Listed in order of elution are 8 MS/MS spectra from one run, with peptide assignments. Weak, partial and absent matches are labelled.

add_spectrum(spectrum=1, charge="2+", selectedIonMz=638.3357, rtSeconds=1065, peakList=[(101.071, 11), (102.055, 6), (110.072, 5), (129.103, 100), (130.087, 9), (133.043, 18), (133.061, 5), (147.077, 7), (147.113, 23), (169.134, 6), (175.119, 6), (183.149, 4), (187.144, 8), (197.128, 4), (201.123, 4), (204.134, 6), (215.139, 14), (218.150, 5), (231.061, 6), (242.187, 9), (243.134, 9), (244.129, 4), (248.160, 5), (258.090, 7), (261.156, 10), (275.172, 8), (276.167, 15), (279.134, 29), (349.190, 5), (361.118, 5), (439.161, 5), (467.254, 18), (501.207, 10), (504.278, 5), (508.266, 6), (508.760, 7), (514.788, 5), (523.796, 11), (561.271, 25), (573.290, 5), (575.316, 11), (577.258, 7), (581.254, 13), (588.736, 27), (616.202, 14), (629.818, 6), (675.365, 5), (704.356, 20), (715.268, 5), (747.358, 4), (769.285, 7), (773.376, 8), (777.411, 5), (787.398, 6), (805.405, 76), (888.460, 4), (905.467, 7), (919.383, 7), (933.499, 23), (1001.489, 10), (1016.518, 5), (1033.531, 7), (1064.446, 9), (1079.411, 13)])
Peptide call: LEQQMEELKK (80%)
Annotation: y1-H2O 129.103 | y1 147.113 | a2 215.139 | imm. Q 101.071 | b2 243.134 | y1-NH3 130.087 | y8-NH3²⁺ 508.760 | y7 905.467 | y8 1033.531 | precursor-NH3²⁺ 629.818 | y8-H2O²⁺ 508.266 | imm. E 102.055 | y8-NH3 1016.518 | y9-NH3²⁺ 573.290 | y6 777.411 | y7-NH3 888.460

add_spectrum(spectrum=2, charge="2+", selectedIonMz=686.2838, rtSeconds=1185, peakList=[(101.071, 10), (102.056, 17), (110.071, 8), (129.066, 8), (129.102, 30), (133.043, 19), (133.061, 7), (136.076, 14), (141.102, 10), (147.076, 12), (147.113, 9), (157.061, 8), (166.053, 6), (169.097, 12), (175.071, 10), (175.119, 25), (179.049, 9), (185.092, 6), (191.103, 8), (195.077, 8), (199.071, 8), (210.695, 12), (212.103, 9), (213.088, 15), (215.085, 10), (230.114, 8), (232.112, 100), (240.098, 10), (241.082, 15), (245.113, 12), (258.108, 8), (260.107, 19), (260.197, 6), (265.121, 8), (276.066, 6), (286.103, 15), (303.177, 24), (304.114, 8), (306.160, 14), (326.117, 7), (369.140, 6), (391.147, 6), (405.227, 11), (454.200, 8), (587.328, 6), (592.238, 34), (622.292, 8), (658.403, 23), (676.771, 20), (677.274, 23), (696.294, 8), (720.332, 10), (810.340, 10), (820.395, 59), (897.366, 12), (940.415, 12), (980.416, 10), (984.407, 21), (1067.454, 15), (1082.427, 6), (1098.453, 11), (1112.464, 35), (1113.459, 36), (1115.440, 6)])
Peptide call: QEESSNC(cam)MVMR picked at isotope +1 (90%)
Elemental formula: C51H87N17O21S3
Annotation: y9 1113.459 | y1 175.119 | precursor-H2O²⁺ iso1 677.274 | y8 984.407 | precursor-H2O²⁺ 676.771 | imm. C(cam) 133.043 | imm. E 102.056 | internal-ESS-H2O 286.103 | b2-NH3 241.082 | y2 306.160 | y7 897.366 | y3 405.227 | a1 101.071 | b2-H2O 240.098 | y6 810.340 | y5 696.294 | internal-ESS 304.114 | a2 230.114 | b2 258.108 | b3-H2O 369.140 | internal-C(cam)MV 391.147

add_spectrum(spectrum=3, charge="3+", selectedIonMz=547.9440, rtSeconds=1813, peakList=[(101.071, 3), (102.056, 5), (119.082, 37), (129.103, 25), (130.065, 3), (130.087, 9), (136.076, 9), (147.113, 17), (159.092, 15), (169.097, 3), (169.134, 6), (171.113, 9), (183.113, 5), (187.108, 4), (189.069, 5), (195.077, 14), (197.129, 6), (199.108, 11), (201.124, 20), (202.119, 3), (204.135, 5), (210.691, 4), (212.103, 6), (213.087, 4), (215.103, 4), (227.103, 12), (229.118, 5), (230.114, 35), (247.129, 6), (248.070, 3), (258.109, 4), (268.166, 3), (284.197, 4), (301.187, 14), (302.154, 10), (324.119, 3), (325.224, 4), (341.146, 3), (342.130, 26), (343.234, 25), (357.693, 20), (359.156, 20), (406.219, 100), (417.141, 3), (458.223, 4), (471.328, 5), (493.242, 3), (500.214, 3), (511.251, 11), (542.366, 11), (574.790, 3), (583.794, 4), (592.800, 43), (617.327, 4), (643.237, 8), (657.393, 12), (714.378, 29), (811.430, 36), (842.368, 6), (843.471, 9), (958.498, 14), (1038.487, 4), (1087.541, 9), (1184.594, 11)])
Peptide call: TQEVPEDWDAKPVK (99%)
Elemental formula: C73H112N18O25
Annotation: y10²⁺ 592.800 | b2 230.114 | b3-NH3 342.130 | y3 343.234 | y1-H2O 129.103 | b3 359.156 | y1 147.113 | imm. W 159.092 | y8 958.498 | y6 657.393 | y5 542.366 | y10 1184.594 | y1-NH3 130.087 | y9 1087.541 | y7 843.471 | internal-PEDWD 643.237 | b2-H2O 212.103 | y4 471.328 | imm. E 102.056 | b4 458.223 | y3-H2O 325.224 | y10-H2O²⁺ 583.794 | b2-NH3 213.087 | imm. Q 101.071 | internal-DWD 417.141 | b3-H2O 341.146 | a2 202.119

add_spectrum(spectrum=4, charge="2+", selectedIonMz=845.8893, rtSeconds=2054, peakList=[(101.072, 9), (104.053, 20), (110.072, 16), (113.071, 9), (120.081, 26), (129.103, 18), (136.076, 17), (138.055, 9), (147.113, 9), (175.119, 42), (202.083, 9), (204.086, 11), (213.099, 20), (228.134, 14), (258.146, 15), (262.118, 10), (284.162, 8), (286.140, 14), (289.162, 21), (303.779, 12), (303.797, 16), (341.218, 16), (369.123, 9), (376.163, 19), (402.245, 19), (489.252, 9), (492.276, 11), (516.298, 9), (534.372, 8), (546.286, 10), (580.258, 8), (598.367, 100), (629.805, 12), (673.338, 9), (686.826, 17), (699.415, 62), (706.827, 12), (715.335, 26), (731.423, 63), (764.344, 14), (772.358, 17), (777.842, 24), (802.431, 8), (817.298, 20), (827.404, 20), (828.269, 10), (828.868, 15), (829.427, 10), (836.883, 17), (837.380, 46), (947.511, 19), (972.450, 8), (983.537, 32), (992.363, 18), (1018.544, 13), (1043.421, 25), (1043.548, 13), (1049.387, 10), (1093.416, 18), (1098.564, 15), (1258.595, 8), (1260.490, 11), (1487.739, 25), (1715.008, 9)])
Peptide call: FNGNC(cam)DHFTPVLNR (99%)
Elemental formula: C73H107N23O22S
Annotation: y5 598.367 | y6 699.415 | precursor-NH3²⁺ 837.380 | y1 175.119 | y8 983.537 | imm. F 120.081 | y12²⁺ 715.335 | y2 289.162 | y3 402.245 | b8 992.363 | b9 1093.416 | precursor-H2O²⁺ 836.883 | y11²⁺ 686.826 | y13²⁺ 772.358 | imm. H 110.072 | y9 1098.564 | internal-LN 228.134 | y10²⁺ 629.805 | y12-NH3²⁺ 706.827 | y8²⁺ 492.276 | b7-NH3 828.269 | b2 262.118 | y10 1258.595

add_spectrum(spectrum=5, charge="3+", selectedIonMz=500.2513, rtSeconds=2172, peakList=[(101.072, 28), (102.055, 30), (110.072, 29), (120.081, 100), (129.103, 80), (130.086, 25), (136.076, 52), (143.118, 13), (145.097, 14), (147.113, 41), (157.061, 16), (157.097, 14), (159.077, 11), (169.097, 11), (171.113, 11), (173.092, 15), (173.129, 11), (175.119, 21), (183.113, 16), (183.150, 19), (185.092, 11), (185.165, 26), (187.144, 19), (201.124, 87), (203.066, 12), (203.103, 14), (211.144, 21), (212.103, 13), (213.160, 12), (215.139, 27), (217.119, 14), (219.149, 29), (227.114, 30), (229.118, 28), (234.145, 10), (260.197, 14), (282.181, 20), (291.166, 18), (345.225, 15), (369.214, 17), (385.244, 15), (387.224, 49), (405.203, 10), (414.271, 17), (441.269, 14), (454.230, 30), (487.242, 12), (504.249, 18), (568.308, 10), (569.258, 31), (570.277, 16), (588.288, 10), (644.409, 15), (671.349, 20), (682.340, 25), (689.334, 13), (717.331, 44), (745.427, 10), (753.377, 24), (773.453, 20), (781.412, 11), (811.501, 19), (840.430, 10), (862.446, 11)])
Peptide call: RSWGTEVIDYGSK picked at isotope +1 (99%)
Elemental formula: C66H100N18O22
Annotation: y1-H2O 129.103 | imm. Y 136.076 | b6 717.331 | y1 147.113 | y5 569.258 | imm. E 102.055 | y4 454.230 | b2-NH3 227.114 | y6 682.340 | y1-NH3 130.086 | y3 291.166 | b5-H2O 570.277 | y2-NH3 217.119 | a6 689.334 | b4 487.242 | y7 781.412 | b5 588.288 | y2 234.145

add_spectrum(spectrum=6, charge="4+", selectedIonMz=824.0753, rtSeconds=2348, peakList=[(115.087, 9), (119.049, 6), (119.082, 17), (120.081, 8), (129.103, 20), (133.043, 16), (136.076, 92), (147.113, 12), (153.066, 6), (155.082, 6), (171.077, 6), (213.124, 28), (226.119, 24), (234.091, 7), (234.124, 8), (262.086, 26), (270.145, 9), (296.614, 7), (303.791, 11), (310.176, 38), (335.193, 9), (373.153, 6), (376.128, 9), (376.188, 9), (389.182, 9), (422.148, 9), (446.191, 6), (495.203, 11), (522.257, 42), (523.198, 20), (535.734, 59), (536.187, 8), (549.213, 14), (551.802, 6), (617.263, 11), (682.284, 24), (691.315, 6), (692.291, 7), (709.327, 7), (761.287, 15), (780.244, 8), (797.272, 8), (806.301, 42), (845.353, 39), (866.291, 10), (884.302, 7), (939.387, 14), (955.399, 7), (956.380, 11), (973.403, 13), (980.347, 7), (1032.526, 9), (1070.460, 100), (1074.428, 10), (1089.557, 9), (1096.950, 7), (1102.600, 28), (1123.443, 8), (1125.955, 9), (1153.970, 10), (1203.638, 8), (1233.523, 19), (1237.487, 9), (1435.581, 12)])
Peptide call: TC(cam)NFC(cam)GGSTGGGGGN(deam)GDC(cam)KDVYPQYC(cam)PDYK picked at isotope +1 (75%) / TC(cam)NFC(cam)GGSTGGGGGNGDC(cam)KDVYPQYC(cam)PDYK picked at isotope +2 (15%)
The extra dalton could be deamidation or an isotope peak.
Annotation, taking the likeliest candidate: y8 1070.460 | imm. Y 136.076 | y8²⁺ 535.734 | y4 522.257 | y6 845.353 | y2 310.176 | b2 262.086 | y5 682.284 | internal-PQ 226.119 | y1-H2O 129.103 | b4 523.198 | y9 1233.523 | imm. C(cam) 133.043 | internal-PQYC(cam)PD 761.287 | internal-PQYC(cam) 549.213 | y7 973.403 | y1 147.113 | a4 495.203 | y9²⁺ 617.263 | y7-NH3 956.380 | b8-H2O 866.291 | b3 376.128 | internal-YPQ 389.182 | internal-C(cam)NF 422.148 | y20²⁺ 1125.955 | b7 797.272 | b7-NH3 780.244 | imm. F 120.081 | a2 234.091 | y7-H2O 955.399 | b8 884.302

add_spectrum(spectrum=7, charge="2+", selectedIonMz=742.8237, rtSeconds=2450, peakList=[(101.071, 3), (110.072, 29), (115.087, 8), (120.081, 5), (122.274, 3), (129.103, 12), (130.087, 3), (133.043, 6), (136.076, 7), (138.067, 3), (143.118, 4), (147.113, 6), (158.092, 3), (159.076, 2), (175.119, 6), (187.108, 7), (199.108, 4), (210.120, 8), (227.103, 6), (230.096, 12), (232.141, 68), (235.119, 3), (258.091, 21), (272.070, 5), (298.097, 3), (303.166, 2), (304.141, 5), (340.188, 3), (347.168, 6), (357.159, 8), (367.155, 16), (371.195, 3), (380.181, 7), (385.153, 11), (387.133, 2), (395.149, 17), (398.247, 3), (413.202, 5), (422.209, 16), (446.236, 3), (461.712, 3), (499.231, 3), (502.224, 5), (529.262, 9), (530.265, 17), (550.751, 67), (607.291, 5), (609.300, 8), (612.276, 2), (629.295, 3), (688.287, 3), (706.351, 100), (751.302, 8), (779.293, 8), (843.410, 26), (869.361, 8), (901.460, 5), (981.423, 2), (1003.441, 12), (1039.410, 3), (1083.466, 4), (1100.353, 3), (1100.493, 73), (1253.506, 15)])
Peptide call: C(pyrocam)GALPC(cam)HPYVDGR (70%)
Annotation: y6 706.351 | y9 1100.493 | y2 232.141 | y9²⁺ 550.751 | imm. H 110.072 | y7 843.410 | internal-PC(cam) 258.091 | internal-PC(cam)H 395.149 | y7²⁺ 422.209 | b11 1253.506 | internal-PC(cam)-CO 230.096 | y8 1003.441 | b4 385.153 | a4 357.159 | y5 609.300 | a7 751.302 | b7 779.293 | imm. Y 136.076 | imm. C(cam) 133.043 | y3 347.168 | y1 175.119 | y7-H2O²⁺ 413.202 | b3 272.070 | y10²⁺ 607.291 | y8²⁺ 502.224 | y9-NH3 1083.466 | b9 1039.410 | y4 446.236 | y1-NH3 158.092 | internal-HP 235.119 | internal-C(cam)H 298.097

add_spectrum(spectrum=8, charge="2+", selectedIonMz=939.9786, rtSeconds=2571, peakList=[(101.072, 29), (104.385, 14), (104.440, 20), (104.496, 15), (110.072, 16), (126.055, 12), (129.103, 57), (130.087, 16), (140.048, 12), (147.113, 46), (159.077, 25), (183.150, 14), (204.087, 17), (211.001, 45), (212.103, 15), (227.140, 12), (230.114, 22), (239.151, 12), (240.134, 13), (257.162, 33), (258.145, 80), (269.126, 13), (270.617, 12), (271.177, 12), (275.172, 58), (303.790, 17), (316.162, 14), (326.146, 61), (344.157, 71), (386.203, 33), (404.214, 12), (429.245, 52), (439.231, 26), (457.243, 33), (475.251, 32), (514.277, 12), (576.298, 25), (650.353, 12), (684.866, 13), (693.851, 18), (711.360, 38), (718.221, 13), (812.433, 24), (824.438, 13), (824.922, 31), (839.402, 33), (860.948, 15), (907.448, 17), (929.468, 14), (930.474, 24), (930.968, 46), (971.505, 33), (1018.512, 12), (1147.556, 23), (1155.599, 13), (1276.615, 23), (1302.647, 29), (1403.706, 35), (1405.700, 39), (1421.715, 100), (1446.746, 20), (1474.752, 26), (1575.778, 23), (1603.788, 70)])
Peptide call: SAAGGIPNRFPSFTAEQK picked at isotope +1 (99%)
Elemental formula: C83H128N24O26
Annotation: y12 1421.715 | y2-NH3 258.145 | b5 344.157 | b16 1603.788 | b5-H2O 326.146 | y2 275.172 | y1-H2O 129.103 | a6 429.245 | precursor-NH3²⁺ 930.968 | y1 147.113 | y12²⁺ 711.360 | b14 1403.706 | y3-H2O 386.203 | b10 971.505 | y2-H2O 257.162 | b6 457.243 | y4 475.251 | y15²⁺ 824.922 | imm. Q 101.072 | b13 1302.647 | b6-H2O 439.231 | b15 1474.752 | b2 159.077 | y5 576.298 | precursor-H2O²⁺ 930.474 | b3 230.114 | a15 1446.746 | b14-NH3²⁺ 693.851 | y8 907.448 | y1-NH3 130.087 | b3-H2O 212.103 | a5 316.162 | b9 824.438 | b12 1155.599 | b4-H2O 269.126 | y3 404.214

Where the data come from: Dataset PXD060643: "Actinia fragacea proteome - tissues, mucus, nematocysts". The sample was prepared from Actinia fragacea. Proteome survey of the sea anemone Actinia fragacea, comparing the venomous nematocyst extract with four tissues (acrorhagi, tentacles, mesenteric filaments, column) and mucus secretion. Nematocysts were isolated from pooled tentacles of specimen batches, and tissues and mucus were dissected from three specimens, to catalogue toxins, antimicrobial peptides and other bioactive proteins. Proteins were cut into peptides with trypsin. For these measurements the instrument was Q Exactive HF and fragmentation was done by HCD.